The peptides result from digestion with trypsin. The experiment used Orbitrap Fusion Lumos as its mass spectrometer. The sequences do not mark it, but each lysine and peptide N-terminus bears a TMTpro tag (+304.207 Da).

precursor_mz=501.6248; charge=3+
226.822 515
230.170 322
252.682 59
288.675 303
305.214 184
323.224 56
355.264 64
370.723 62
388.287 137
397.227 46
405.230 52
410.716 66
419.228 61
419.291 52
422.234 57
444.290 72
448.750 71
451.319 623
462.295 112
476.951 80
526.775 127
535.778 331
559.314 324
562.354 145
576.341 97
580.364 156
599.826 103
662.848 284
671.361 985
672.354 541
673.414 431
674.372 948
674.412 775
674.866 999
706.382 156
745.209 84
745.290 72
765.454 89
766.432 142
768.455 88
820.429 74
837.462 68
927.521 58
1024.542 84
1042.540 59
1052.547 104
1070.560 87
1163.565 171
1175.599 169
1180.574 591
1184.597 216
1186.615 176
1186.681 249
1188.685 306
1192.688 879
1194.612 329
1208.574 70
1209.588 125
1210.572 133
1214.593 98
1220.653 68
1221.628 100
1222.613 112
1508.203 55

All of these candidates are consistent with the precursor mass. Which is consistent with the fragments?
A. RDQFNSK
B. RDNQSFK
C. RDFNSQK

RDFNSQK, option C. The b and y ions that match come to 7 for A, 7 for B and 9 for C.

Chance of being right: 95%
Ion assignments: y1 (451.319); b2-NH3 (559.314); b2^2 (288.675); whole tag (305.214); b3-NH3 (706.382); y2-NH3 (562.354); b6^2 (526.775); b6 (1052.547); b2 (576.341); y6-H2O (1024.542); b4-NH3 (820.429); b4 (837.462); b4-NH3^2 (410.716); b4^2 (419.228); y6 (1042.540); y5 (927.521)